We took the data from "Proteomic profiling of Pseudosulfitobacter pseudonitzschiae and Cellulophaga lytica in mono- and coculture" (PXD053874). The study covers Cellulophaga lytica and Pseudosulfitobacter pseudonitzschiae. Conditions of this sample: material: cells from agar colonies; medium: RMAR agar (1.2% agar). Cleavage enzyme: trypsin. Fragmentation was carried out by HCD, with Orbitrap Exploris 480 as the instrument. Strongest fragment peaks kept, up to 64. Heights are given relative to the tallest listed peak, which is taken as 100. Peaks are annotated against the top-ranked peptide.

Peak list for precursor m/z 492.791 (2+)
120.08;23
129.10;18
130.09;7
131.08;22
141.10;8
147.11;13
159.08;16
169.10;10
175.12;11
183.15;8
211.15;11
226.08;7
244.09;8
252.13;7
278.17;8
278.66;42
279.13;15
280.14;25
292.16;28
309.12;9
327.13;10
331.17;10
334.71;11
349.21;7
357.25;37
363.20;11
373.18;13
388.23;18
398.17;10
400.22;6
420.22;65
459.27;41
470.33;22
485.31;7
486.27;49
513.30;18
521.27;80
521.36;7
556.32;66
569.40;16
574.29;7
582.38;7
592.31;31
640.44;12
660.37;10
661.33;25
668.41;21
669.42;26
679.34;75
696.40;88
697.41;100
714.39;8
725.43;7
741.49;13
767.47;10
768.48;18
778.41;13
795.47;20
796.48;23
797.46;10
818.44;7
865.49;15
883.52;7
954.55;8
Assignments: {"y1": 147.11, "y3": 357.25, "y4": 470.33, "y5": 569.40, "y6": 640.44, "y7": 741.49, "b2": 244.09, "y1-H2O": 129.10, "y1-NH3": 130.09, "b2-H2O": 226.08, "b3-H2O": 327.13, "b4-H2O": 398.17}
Peptide call: ENTAVLPLK
Match confidence: 0.90
PTMs: none; Molecular formula: C44H77N11O14; Calculated monoisotopic mass: 983.5651 Da; Cleavages seen: 6 of 8; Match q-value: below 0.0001; Taxon: Cellulophaga lytica
Likely also present: DTRIPLVSATGSTR (3+, m/z 491.94): y1 175.12, y3 363.20, b3 373.18, y4 420.22, b4 486.27, y5 521.27, y6 592.31, y7 679.34, b6 696.40, y8 778.41